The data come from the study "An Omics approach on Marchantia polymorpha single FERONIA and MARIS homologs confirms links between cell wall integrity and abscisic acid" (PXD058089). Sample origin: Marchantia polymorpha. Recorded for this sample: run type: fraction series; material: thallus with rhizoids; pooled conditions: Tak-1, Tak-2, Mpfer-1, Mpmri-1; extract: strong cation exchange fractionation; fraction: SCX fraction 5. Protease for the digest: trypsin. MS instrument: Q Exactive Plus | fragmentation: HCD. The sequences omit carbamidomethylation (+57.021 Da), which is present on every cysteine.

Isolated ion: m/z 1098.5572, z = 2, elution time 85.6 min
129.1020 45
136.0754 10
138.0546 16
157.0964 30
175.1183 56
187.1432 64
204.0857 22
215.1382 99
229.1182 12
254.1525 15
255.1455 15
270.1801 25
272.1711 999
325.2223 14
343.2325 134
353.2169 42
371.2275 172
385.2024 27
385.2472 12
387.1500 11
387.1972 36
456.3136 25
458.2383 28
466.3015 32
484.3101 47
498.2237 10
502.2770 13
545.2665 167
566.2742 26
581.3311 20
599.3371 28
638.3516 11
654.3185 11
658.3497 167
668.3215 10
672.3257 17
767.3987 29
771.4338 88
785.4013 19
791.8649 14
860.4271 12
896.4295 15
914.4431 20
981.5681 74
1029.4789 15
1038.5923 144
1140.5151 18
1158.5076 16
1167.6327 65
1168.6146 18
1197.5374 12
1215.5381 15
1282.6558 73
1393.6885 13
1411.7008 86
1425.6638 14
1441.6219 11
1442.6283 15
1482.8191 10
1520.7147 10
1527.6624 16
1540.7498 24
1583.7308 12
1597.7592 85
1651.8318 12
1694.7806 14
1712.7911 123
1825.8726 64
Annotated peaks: 129.1020 -> int(GV-CO) | 157.0964 -> int(GV) | 175.1183 -> y1 | 187.1432 -> a2 | 215.1382 -> b2 | 229.1182 -> int(ID) | 255.1455 -> y2-NH3 | 270.1801 -> int(LGV) | 272.1711 -> y2 | 343.2325 -> a4 | 353.2169 -> b4-H2O | 371.2275 -> b4 | 387.1972 -> y3 | 456.3136 -> a5 | 458.2383 -> y4 | 466.3015 -> b5-H2O | 484.3101 -> b5 | 545.2665 -> y5 | 581.3311 -> b6-H2O | 599.3371 -> b6 | 638.3516 -> b7-H2O | 658.3497 -> y6 | 771.4338 -> y7 | 785.4013 -> b8 | 896.4295 -> b9-H2O | 914.4431 -> b9 | 981.5681 -> y9 | 1029.4789 -> b10 | 1038.5923 -> y10 | 1158.5076 -> b11 | 1167.6327 -> y11 | 1215.5381 -> b12 | 1282.6558 -> y12 | 1393.6885 -> y13-H2O | 1411.7008 -> y13 | 1425.6638 -> b14 | 1540.7498 -> y14 | 1597.7592 -> y15 | 1651.8318 -> b16 | 1694.7806 -> y16-H2O | 1712.7911 -> y16 | 1825.8726 -> y17
Best match: TLGVIDGEEDEGPIILSADPR (99%)
Mods: none; Chemical formula: C94H154N24O36; Monoisotopic mass: 2195.0958 Da; Precursor mass error: +1.9 ppm; Matched intensity: 89%; Residues whose order the peaks leave open: T1-L2, G3-V4, P13-I14